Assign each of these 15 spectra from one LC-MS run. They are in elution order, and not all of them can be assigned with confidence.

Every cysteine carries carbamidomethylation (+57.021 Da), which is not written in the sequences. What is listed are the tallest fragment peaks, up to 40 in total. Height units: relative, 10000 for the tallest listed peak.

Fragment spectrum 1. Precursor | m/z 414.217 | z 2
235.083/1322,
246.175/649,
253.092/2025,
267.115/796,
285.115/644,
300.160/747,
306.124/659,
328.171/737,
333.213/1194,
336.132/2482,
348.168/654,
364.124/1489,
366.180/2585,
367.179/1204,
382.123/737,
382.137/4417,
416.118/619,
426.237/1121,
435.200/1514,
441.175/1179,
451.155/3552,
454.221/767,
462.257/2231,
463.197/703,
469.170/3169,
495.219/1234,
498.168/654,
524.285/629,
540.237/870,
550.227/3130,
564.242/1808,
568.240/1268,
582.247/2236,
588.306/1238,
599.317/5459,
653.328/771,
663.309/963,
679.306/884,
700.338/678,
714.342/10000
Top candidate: IDHESVK
Certainty: high, 85%
Also possible: none
Assignments:
- 253.092: internal-DH
- 300.160: y5++
- 333.213: y3
- 348.168: b3-H2O
- 364.124: internal-DHE-H2O
- 366.180: b3
- 382.137: internal-DHE
- 462.257: y4
- 469.170: internal-DHES
- 495.219: b4
- 564.242: b5-H2O
- 582.247: b5
- 599.317: y5
- 663.309: b6-H2O
- 714.342: y6

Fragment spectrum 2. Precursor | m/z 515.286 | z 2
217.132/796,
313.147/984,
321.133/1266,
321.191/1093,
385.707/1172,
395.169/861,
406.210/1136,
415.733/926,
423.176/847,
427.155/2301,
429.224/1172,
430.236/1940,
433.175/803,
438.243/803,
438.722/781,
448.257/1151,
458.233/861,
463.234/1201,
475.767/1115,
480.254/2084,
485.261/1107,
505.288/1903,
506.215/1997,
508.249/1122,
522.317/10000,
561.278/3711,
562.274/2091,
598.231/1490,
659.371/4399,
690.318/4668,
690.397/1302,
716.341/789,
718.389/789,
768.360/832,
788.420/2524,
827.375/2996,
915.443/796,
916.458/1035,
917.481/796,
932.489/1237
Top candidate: LGAEHPLHR
Certainty: high, 95%
Also possible: none
Assignments:
- 385.707: y6-H2O++
- 395.169: internal-GAEH
- 430.236: y7++
- 480.254: a5
- 485.261: internal-HPLH
- 505.288: y4-NH3
- 508.249: b5
- 522.317: y4
- 659.371: y5
- 690.397: a7
- 718.389: b7
- 788.420: y6
- 916.458: y8

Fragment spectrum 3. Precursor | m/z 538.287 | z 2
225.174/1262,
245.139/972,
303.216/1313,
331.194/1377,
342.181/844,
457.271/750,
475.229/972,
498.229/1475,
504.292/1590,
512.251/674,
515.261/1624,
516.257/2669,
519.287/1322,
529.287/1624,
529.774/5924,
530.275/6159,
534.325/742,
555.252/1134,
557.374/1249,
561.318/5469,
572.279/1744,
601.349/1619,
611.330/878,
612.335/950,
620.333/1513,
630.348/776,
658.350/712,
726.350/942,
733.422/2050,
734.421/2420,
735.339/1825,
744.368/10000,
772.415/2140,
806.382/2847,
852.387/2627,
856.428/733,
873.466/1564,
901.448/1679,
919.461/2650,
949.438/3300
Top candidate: RLAYGPNER
Certainty: very high, 99%
Also possible: none
Assignments:
- 498.229: y4-NH3
- 504.292: b4
- 515.261: y4
- 529.287: parent-H2O++
- 529.774: parent-NH3++
- 530.275: parent-NH3++ M+1
- 555.252: y5-NH3
- 561.318: b5
- 572.279: y5
- 735.339: y6
- 772.415: b7
- 806.382: y7
- 901.448: b8
- 919.461: y8

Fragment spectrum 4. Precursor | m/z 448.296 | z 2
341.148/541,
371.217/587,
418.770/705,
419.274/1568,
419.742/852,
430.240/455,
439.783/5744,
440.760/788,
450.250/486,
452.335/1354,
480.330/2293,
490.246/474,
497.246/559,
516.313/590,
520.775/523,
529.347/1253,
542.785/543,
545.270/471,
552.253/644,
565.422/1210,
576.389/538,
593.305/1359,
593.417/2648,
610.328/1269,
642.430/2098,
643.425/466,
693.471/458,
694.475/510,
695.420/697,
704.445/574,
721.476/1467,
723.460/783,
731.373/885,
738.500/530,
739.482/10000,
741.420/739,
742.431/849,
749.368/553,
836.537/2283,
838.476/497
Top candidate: RPLILQR
Certainty: high, 95%
Also possible: none
Assignments:
- 439.783: parent-NH3++
- 452.335: a4
- 480.330: b4
- 529.347: y4
- 565.422: a5
- 576.389: b5-NH3
- 593.417: b5
- 642.430: y5
- 704.445: b6-NH3
- 721.476: b6
- 739.482: y6

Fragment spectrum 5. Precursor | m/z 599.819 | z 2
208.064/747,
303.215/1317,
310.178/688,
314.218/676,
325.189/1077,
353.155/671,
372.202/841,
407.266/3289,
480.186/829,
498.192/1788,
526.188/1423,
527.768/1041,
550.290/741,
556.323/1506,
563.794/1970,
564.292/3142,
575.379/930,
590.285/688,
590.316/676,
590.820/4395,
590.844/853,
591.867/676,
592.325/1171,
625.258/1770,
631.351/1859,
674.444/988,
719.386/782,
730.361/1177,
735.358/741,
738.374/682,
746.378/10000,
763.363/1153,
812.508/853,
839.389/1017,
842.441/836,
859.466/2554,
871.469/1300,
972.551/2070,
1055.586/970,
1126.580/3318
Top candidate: unidentified

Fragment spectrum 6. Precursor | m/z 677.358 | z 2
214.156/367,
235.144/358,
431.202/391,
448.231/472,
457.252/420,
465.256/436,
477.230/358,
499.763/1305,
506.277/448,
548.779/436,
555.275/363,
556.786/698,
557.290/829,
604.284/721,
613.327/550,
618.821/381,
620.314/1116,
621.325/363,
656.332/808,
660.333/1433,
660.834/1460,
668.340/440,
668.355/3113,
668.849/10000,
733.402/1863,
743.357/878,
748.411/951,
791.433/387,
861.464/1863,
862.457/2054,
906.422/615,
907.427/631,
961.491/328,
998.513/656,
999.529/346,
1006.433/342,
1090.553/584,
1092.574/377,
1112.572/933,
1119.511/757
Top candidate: QLNHQNLMSLR
Certainty: high, 95%
Also possible: none
Assignments:
- 214.156: a2
- 499.763: y8++
- 506.277: y4
- 556.786: y9++
- 557.290: y9++ M+1
- 604.284: b5-NH3
- 613.327: y10++
- 668.355: parent-H2O++
- 668.849: parent-NH3++
- 733.402: y6
- 861.464: y7
- 998.513: y8
- 1112.572: y9

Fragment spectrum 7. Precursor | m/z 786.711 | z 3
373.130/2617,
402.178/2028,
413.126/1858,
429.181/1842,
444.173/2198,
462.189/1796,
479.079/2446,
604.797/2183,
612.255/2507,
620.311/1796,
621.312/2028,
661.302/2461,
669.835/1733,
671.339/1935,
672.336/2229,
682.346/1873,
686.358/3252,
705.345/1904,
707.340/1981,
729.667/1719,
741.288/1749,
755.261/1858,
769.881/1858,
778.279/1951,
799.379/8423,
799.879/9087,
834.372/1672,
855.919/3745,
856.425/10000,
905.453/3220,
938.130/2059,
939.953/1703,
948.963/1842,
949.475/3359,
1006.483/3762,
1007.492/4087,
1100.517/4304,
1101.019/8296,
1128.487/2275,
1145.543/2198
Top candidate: ASSTDSVLWATHQSNSSSSHLR
Certainty: high, 90%
Also possible: none
Assignments:
- 444.173: b5-H2O
- 686.358: y6
- 799.379: y14++
- 799.879: y14++ M+1
- 855.919: y15++
- 905.453: y16++
- 939.953: y17-H2O++
- 948.963: y17++
- 1006.483: y18++
- 1100.517: y20++
- 1101.019: y20++ M+1

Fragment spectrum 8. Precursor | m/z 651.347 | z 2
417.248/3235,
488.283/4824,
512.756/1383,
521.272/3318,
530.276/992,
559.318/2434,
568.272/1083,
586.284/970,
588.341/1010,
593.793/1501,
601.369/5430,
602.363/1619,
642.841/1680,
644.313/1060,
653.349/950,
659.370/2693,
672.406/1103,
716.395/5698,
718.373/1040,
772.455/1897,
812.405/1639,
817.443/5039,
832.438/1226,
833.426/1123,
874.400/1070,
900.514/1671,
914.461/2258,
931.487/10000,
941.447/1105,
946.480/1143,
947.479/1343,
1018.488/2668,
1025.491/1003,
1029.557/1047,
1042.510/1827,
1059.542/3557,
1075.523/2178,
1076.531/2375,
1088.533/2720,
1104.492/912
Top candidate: EIQNTDLALER
Certainty: high, 90%
Also possible: none
Assignments:
- 417.248: y3
- 488.283: y4
- 521.272: y9-H2O++
- 530.276: y9++
- 568.272: b5-H2O
- 586.284: b5
- 601.369: y5
- 716.395: y6
- 817.443: y7
- 914.461: y8-NH3
- 931.487: y8
- 1042.510: y9-NH3
- 1059.542: y9
Probable second peptide in the scan: VQENCIDLVGR (2+, m/z 651.83): y5 559.318, y6 672.406, y7 832.438, y8 946.480, y9 1075.523

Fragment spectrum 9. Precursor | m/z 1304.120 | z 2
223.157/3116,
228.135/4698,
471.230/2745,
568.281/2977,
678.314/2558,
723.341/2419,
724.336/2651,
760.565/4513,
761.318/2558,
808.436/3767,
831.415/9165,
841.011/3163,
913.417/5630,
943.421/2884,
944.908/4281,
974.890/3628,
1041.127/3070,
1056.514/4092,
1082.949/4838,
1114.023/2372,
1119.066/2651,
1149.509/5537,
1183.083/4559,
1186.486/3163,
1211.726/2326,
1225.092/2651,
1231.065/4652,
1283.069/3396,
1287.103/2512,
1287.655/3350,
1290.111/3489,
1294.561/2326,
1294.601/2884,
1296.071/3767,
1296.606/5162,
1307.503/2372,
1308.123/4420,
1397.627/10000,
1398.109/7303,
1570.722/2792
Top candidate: none found

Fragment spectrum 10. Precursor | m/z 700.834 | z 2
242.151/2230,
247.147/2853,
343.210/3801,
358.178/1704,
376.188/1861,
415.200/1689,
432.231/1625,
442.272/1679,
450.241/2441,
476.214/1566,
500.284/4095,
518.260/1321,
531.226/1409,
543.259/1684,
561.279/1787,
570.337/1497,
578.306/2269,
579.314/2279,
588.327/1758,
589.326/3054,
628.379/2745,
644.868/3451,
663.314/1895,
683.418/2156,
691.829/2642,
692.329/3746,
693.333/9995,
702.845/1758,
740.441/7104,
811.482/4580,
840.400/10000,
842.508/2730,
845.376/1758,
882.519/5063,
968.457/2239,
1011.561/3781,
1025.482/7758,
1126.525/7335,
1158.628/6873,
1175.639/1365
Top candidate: RFEGAFDFQQR
Certainty: very low, 35%
Also possible: none
Assignments:
- 561.279: b5
- 578.306: y4
- 691.829: parent-H2O++
- 692.329: parent-NH3++
- 693.333: y5
- 840.400: y6
- 968.457: y8
Probable second peptide in the scan: IQFEAAGIQVPAR (2+, m/z 700.39): b2 242.151, y3 343.210, b4 518.260, y5 570.337, y6 683.418, y7 740.441, y8 811.482, y9 882.519, y10 1011.561, y11 1158.628

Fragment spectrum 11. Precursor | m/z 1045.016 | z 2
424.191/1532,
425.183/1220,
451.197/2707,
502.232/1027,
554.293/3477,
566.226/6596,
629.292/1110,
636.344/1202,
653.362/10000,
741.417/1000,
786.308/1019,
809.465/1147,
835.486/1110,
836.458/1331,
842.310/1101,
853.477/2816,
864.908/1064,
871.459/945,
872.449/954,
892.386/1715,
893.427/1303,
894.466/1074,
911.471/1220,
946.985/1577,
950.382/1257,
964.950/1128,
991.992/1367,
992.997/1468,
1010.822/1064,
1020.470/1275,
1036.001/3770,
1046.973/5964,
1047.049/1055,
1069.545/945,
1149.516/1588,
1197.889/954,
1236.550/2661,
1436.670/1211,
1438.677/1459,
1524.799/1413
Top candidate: unknown

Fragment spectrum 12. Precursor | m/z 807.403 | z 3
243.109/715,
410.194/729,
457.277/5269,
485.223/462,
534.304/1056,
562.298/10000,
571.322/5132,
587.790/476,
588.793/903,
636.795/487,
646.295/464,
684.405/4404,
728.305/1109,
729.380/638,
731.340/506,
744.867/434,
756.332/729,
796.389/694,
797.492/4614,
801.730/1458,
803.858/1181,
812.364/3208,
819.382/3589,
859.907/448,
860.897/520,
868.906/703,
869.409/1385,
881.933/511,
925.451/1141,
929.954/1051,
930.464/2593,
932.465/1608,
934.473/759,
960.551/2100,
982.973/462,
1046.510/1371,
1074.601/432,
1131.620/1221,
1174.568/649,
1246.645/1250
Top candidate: ISAGKNIGPAQFGSCM[Oxidation]TKFAYR
Certainty: moderate, 80%
Also possible: none
Assignments:
- 457.277: b5
- 571.322: b6
- 684.405: b7
- 744.867: b15++
- 801.730: parent-NH3+++
- 859.907: b17-H2O++
- 868.906: b17++
- 869.409: b17++ M+1
- 925.451: y16++
- 932.465: y7
- 1046.510: y18++

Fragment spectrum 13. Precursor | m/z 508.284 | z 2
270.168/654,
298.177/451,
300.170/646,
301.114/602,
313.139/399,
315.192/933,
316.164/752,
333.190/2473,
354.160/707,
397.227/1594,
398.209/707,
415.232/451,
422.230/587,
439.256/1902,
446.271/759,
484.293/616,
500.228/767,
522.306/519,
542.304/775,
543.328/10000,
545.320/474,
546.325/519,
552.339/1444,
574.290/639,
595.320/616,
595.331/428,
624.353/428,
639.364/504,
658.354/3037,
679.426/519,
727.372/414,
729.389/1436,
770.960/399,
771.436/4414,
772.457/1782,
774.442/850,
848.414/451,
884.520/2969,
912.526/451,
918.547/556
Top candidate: MLIDPIWK
Certainty: very high, 99%
Also possible: none
Assignments:
- 300.170: internal-IW
- 316.164: y2-NH3
- 333.190: y2
- 439.256: internal-LIDP
- 446.271: y3
- 543.328: y4
- 658.354: y5
- 771.436: y6
- 884.520: y7

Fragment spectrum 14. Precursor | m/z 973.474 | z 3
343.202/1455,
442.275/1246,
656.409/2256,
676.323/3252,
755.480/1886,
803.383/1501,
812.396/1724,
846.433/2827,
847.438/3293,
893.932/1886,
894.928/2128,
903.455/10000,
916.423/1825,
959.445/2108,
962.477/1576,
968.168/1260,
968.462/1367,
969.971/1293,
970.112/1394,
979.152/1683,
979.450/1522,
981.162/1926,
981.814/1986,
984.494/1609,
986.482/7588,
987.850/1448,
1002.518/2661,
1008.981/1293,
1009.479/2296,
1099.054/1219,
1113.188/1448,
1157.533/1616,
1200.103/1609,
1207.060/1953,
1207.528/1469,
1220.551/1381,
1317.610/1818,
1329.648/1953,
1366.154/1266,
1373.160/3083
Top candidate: unknown
A peptide near this m/z would explain some peaks: MVLNGELDHLPEGAFYMVGGIEDVSAR (3+, m/z 973.80): y6 676.323, y8 846.433, y9 903.455, y10 1002.518, b9 1009.479

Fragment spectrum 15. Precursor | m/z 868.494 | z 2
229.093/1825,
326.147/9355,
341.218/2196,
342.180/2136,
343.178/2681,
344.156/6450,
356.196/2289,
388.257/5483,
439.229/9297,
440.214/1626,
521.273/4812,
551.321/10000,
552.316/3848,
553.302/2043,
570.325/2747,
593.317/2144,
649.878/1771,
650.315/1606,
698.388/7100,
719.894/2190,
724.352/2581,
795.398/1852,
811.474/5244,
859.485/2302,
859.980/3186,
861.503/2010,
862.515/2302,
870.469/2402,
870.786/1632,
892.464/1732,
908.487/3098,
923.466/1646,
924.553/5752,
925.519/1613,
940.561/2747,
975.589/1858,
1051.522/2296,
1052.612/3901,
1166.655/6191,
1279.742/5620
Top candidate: no peptide assigned

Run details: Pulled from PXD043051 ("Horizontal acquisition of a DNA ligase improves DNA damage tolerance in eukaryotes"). The sample was taken from Adineta vaga. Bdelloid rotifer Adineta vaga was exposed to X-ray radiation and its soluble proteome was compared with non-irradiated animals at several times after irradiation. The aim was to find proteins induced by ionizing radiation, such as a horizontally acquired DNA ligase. The protein sample was treated with trypsin for digestion. Instrument: timsTOF Pro.